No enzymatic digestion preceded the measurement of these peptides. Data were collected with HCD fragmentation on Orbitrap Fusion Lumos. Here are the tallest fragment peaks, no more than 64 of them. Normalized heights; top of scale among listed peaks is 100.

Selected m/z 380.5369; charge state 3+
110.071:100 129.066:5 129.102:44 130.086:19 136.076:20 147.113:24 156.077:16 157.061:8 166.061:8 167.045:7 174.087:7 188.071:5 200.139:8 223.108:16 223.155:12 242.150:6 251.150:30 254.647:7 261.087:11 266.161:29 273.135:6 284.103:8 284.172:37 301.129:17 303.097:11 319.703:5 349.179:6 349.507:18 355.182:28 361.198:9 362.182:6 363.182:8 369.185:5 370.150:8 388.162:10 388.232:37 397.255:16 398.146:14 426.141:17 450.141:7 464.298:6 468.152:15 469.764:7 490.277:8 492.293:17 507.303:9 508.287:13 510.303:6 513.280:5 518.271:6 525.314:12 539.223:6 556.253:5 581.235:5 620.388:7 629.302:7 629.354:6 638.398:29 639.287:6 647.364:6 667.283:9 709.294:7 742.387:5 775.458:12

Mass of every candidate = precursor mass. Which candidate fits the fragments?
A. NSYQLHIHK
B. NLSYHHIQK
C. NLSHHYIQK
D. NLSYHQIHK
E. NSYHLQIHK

Chosen: E (NSYHLQIHK). Matching the b and y ions to the spectrum gives 7 for A, 3 for B, 2 for C, 5 for D and 10 for E.

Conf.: 0.99
Fragment assignments:
imm H: 110.071
y1-H2O+: 129.102
y1-NH3+: 130.086
imm Y: 136.076
y1+: 147.113
a2+: 174.087
int HL-CO: 223.155
int LQ: 242.150
int HL: 251.150
y4-NH3++: 254.647
y2-H2O+: 266.161
int YH-CO: 273.135
y2+: 284.172
int YH: 301.129
y5++: 319.703
int SYH-H2O: 370.150
int SYH: 388.162
y6++: 388.232
y3+: 397.255
y7++: 469.764
int HLQI: 492.293
y4-H2O+: 507.303
y4-NH3+: 508.287
y8++: 513.280
y4+: 525.314
y5+: 638.398
y6+: 775.458